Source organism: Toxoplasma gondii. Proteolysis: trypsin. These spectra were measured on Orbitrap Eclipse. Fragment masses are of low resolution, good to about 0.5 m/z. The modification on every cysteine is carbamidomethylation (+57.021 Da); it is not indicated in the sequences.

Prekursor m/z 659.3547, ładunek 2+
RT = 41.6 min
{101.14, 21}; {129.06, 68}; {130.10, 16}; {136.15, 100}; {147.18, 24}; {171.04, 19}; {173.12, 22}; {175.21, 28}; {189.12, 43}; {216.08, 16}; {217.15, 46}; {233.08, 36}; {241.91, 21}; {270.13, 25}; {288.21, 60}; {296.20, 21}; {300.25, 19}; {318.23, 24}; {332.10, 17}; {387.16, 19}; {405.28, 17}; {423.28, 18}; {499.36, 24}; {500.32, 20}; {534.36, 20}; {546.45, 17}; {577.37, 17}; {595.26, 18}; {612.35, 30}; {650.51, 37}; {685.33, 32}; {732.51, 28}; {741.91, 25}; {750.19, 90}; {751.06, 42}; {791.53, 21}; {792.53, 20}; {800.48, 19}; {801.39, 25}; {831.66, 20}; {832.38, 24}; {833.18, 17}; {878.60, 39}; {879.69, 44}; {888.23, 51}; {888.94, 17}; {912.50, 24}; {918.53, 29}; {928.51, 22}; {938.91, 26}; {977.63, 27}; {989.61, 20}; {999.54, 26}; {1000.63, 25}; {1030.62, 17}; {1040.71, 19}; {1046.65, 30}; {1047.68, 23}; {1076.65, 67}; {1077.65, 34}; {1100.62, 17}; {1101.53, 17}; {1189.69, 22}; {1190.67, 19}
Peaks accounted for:
y10	1076.65
y2	288.21
parent-H2O²⁺	650.51
y10 iso1	1077.65
y8	918.53
y6	732.51
y1	175.21
y11	1189.69
a1	101.14
y9	989.61
y11 iso1	1190.67
b10	1030.62
Rank 1: KLSAADSLEDLR 0.99
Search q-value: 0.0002
Source protein: Vacuolar ATP synthase subunit d, putative (TGME49_259010, A0A125YPI1)
Taxon: Toxoplasma gondii
Order taken from the database: A5-D6, S7-D10